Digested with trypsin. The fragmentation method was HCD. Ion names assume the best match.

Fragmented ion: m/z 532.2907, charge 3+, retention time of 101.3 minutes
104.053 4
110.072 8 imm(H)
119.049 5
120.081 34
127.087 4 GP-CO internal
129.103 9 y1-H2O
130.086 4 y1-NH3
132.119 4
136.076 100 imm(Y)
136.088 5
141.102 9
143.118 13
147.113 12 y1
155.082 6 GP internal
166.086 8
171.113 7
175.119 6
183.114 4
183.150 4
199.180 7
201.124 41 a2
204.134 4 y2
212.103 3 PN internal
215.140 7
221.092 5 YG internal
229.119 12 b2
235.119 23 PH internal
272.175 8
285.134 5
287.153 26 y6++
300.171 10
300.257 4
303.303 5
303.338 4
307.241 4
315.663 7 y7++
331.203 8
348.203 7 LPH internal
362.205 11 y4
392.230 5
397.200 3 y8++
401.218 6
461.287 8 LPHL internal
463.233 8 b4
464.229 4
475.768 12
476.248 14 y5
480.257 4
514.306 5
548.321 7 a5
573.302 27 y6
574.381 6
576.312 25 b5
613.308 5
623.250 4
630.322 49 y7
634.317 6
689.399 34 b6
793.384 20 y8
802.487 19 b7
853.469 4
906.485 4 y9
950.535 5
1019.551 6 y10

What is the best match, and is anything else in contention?
DLPHLLLYGPNGTGK, 99%

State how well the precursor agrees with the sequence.
Computed m/z 532.2911, giving -0.8 ppm error.

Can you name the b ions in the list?
b2, b4, b5, b6 and b7.

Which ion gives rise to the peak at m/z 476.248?
Identity of m/z 476.248: y5 - the last 5 residues (NGTGK), charge 1+.